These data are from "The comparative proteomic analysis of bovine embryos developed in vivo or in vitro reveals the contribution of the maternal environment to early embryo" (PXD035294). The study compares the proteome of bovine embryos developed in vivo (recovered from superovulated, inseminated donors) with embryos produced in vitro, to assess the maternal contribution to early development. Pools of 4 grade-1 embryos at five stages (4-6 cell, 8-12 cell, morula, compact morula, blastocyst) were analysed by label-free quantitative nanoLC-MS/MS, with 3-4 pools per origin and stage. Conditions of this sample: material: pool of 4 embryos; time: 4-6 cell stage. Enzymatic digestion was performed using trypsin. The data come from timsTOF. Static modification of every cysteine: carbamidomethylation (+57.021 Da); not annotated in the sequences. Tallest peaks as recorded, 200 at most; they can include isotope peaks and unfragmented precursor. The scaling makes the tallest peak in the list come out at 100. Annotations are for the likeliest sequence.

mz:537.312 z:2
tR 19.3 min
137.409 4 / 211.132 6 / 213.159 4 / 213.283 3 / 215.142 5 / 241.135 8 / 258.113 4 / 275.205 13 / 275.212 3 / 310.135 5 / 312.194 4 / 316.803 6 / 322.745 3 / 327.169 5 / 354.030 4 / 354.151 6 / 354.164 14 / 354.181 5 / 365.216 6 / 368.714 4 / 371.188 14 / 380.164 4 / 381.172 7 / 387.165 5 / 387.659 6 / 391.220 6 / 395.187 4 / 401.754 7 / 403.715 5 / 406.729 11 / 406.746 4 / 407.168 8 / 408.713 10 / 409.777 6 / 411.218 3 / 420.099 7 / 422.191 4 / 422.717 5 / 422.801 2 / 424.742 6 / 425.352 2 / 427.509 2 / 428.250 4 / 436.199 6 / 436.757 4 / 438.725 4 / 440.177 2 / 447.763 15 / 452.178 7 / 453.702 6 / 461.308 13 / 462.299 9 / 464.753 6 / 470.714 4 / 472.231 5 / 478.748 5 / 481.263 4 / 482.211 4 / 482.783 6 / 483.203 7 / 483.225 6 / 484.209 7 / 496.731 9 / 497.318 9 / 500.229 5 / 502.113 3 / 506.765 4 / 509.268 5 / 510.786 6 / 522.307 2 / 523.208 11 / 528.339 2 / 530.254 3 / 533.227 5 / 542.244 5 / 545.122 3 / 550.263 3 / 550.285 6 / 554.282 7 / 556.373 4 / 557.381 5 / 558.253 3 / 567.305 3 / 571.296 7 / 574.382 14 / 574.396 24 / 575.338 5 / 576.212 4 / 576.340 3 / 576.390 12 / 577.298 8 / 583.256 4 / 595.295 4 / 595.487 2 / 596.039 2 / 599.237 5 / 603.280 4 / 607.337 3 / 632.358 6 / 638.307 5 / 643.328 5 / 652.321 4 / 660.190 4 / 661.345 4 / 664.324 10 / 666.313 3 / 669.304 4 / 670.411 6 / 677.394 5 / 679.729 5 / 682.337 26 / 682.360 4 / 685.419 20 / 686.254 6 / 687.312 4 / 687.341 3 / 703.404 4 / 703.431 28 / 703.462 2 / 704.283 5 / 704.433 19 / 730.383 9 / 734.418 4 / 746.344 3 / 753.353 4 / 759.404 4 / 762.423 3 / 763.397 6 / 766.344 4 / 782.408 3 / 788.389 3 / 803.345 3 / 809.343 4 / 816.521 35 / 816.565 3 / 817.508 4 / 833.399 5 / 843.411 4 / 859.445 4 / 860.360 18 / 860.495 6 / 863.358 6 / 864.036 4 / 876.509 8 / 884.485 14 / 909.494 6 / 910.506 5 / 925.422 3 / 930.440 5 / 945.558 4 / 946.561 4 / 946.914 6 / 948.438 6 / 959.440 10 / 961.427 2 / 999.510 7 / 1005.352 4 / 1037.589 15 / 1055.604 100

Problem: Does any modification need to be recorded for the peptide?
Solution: No, there is none to report.

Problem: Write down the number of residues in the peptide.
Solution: Residues: 9.

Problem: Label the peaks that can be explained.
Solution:
- y2, 275.205
- y4, 461.308
- y5, 574.396
- y6, 703.431
- y7, 816.521
- y8, 945.558
- b2, 258.113
- b3, 371.188
- b4, 500.229
- y5-H2O, 556.373
- y6-H2O, 685.419
- b3-NH3, 354.164
- b4-NH3, 483.203
- b6-H2O, 682.337
- b8-H2O, 909.494
- y6 iso1, 704.433
- y8 iso1, 946.561

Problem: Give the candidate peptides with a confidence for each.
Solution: QELELSVKK [high]

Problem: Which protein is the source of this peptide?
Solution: UTP--glucose-1-phosphate uridylyltransferase (UGP2, Q07130), residues 26 to 34.

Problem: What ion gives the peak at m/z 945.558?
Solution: Ion: y8. m/z: 945.558. Corresponds to the last 8 residues (ELELSVKK), charge 1+.